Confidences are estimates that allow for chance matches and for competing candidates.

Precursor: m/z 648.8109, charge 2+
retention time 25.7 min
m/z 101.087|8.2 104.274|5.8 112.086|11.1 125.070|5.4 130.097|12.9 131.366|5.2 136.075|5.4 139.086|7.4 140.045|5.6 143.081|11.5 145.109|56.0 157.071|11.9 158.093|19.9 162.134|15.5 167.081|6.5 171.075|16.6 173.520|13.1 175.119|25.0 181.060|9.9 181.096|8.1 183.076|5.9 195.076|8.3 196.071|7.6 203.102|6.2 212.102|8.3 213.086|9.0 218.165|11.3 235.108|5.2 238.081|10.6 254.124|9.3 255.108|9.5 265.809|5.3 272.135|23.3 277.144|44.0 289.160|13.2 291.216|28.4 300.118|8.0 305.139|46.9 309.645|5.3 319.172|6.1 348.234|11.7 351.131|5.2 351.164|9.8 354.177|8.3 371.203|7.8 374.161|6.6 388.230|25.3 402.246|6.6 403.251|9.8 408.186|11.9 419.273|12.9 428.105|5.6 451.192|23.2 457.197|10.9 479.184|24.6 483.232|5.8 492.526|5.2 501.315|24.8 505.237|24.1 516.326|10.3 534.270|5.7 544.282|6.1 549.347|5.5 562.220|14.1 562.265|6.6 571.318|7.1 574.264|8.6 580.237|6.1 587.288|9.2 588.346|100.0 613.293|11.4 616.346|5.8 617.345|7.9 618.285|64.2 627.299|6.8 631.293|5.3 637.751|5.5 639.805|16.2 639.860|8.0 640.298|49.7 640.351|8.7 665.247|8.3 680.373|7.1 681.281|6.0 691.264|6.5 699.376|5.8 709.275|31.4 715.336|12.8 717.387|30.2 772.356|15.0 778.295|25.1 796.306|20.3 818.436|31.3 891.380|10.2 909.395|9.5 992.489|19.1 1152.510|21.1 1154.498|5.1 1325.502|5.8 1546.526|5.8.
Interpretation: (itraq4)-C(cam)C(pam)TESLVNR
Estimated confidence: highly likely
Modifications: an iTRAQ 4-plex tag on the N-terminus, carbamidomethylation on C1 and propionamide on C2; Calculated mass: 1295.6084 Da; Precursor mass error: -0.9 ppm; Cleavages seen: 8 of 8; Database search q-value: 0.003; Observed mass: 1295.607 Da; Residues whose order the peaks leave open: none
Peak identities:
175.12	y1
289.16	y2
388.23	y3
501.32	y4
588.35	y5
717.39	y6
818.44	y7
992.49	y8
305.14	b1
479.18	b2
580.24	b3
709.28	b4
796.31	b5
909.40	b6
158.09	y1-NH3
272.14	y2-NH3
371.20	y3-NH3
571.32	y5-NH3
699.38	y6-H2O
562.22	b3-H2O
691.26	b4-H2O
778.30	b5-H2O
891.38	b6-H2O
277.14	a1
451.19	a2
681.28	a4
639.81	precursor-H2O^2
640.30	precursor-NH3^2
112.09	immonium R-NH3
145.11	tag ion

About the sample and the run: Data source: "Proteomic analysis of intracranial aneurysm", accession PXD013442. This one is from Homo sapiens. Experimental condition: material: brain vessel tissue; groups in itraq mix: control and three intracranial aneurysm subgroups (pooled). Proteolysis was carried out with trypsin. MS/MS on LTQ Orbitrap, fragmentation by HCD.